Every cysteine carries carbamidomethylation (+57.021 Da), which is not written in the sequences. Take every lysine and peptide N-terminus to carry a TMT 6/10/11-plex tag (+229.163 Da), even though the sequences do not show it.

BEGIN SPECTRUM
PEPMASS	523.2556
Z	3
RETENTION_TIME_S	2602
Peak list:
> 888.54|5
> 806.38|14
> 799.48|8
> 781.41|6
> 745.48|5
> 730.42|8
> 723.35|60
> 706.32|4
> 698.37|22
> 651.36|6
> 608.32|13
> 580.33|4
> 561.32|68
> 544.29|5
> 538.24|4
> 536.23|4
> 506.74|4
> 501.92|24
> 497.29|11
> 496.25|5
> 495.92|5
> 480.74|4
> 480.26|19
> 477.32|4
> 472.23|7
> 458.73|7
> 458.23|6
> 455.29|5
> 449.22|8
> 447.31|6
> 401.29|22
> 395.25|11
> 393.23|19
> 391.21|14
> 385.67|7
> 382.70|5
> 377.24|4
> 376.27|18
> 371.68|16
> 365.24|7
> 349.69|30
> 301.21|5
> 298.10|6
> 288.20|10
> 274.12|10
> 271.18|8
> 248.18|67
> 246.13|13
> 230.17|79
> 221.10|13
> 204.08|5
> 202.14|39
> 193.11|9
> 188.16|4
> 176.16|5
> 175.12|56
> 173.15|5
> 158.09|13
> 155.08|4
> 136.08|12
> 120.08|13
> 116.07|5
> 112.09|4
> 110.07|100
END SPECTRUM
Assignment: YSQDM(ox)HCLIR
P(correct): 99%
Chemical formula: C63[13C]4H107N18[15N]O20S2 | Precursor error: -2.3 ppm | Share of listed intensity explained: 64% | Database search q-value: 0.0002 | From protein: AP2-associated protein kinase 1 (Aak1, Q3UHJ0) | Residues: 282-291 | Residues whose order the peaks leave open: none
Ions assigned: 175.12 -> y1, 288.20 -> y2, 401.29 -> y3, 561.32 -> y4, 698.37 -> y5, 349.69 -> y5²⁺, 393.23 -> b1, 480.26 -> b2, 608.32 -> b3, 723.35 -> b4, 158.09 -> y1-NH3, 271.18 -> y2-NH3, 544.29 -> y4-NH3, 781.41 -> y6-CH4SO, 536.23 -> y8-NH3²⁺, 706.32 -> b4-NH3, 806.38 -> b5-CH4SO, 365.24 -> a1, 580.33 -> a3, 501.92 -> precursor-CH4SO³⁺, 246.13 -> internal-CL-CO, 274.12 -> internal-CL, 298.10 -> internal-HC, 110.07 -> immonium H, 112.09 -> immonium R-NH3, 136.08 -> immonium Y, 230.17 -> intact tag

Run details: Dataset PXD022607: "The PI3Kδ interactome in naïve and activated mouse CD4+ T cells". The sample analysed here came from Mus musculus. Conditions of this sample: material: CD4+ T cell blasts; extract: streptavidin affinity purification; mixed: p110δ-AviTag vs control pull-down, unstimulated vs TCR-stimulated. Enzyme: trypsin. Acquisition: HCD on Q Exactive Plus.